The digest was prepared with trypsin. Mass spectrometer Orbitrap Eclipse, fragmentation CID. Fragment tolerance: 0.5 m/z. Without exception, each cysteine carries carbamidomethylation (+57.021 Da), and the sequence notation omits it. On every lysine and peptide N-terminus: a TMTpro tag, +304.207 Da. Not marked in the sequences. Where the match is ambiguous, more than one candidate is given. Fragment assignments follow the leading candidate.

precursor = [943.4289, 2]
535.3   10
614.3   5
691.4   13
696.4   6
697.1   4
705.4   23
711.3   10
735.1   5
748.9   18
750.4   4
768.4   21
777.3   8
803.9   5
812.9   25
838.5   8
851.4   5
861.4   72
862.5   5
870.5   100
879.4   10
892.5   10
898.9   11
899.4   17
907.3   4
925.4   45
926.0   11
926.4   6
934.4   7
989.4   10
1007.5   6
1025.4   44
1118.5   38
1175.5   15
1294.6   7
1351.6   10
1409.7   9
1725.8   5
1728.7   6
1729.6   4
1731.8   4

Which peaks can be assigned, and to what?
535.3: b2+
614.3: y7+
696.4: b12-H2O++
705.4: b12++
711.3: y8+
748.9: b13++
750.4: y9-H2O+
768.4: y9+
777.3: b14++
803.9: b15-H2O++
812.9: b15++
861.4: b6+
862.5: b6+ M+1
870.5: b16++
879.4: y10-H2O+
899.4: b17++
934.4: prec-H2O++
989.4: b8+
1007.5: y12-H2O+
1025.4: y12+
1118.5: b9+
1175.5: b10+
1294.6: y15+
1351.6: y16+
1409.7: b12+

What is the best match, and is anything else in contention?
  TEGPGDGAEGPHSGADGA	confident

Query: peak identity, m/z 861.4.
m/z 861.4: b6+, the first 6 residues (TEGPGD), charge 1+.

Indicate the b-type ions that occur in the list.
b2, b6, b8, b9, b10, b12, b13, b14, b15, b16 and b17.

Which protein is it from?
Trypsin-co-occurring domain-containing protein (KY5_6772c, A0A291QJ12), residues 117 to 134.